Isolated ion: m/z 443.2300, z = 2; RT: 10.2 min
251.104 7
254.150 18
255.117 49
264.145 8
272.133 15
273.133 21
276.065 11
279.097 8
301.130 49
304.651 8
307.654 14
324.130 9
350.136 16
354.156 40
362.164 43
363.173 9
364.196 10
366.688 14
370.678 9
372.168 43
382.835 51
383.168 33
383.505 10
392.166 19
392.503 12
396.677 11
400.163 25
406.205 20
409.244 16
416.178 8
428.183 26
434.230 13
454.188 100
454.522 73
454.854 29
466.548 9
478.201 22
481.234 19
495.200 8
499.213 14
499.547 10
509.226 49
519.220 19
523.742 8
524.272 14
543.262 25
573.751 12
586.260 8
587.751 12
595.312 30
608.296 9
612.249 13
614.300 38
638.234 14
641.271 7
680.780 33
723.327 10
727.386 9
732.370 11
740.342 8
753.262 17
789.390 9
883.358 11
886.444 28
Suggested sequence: GTIAHSGSR (prob. 0.70) or something else (prob. 0.30)
Neutral mass: 884.445 Da
Interpreted peaks: 406.205 y4, 543.262 y5 +H, 272.133 y5^2, 614.300 y6 +A, 307.654 y6^2, 727.386 y7 +I, 364.196 y7^2, 254.150 b3-H2O, 434.230 prec-H2O^2

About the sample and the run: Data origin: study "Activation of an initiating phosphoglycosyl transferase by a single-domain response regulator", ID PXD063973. The sample was taken from Myxococcus xanthus DK 1622. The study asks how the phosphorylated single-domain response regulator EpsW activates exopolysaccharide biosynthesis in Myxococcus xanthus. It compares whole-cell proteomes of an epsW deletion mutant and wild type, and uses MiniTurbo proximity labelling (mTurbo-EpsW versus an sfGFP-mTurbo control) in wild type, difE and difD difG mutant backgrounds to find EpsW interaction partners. The digestion used trypsin. Acquired on Orbitrap Exploris 480 with HCD.